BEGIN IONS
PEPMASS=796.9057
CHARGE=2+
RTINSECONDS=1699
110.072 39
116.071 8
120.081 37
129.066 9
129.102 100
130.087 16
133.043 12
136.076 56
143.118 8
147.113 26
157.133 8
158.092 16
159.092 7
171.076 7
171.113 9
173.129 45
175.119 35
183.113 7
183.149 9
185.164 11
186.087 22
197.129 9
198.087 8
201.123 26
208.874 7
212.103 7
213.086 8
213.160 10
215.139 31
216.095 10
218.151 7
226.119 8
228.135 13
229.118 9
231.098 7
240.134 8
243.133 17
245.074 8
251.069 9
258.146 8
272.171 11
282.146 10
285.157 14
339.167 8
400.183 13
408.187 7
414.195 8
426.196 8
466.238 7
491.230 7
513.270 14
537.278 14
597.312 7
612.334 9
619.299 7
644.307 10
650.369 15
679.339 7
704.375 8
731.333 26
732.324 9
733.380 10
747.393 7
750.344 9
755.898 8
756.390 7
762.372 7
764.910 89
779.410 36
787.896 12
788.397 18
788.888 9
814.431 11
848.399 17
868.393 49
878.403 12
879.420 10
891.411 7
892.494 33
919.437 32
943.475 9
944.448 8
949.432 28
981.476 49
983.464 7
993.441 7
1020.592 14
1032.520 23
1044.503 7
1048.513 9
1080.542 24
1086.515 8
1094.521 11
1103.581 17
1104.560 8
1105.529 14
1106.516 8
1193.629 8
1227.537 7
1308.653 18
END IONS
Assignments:
- 110.072: imm(H)
- 158.092: a2
- 175.119: y1
- 186.087: b2
- 272.171: y2
- 285.157: b3
- 400.183: b4
- 513.270: b5
- 597.312: y10^2+
- 612.334: b6
- 644.307: y5
- 731.333: y6
- 787.896: parent-H2O^2+
- 788.397: parent-NH3^2+
- 868.393: y7
- 981.476: y8
- 1080.542: y9
- 1193.629: y10
- 1308.653: y11
Hits: {"NAVDLVLHSEENPR": "very strong, 99%"}
Modifications: none | Formula: C67H109N21O24 | Monoisotopic mass: 1591.7954 Da | Precursor mass error: +0.9 ppm | Backbone bonds with an ion: 10 of 13 | Protein: Large proline-rich protein BAG6 (PMEA_00010947, A0AAU9VM23) | Residues: 866-879 | Precursor neutral mass: 1591.797 Da | Residues whose order the peaks leave open: N1-A2, E10-N12

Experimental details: The origin of the sample is Pocillopora acuta. Recorded for this sample: material: whole larvae (pool of 10); time: planula larva. Digestion was done with trypsin. Instrument: Q Exactive HF (fragmentation by HCD).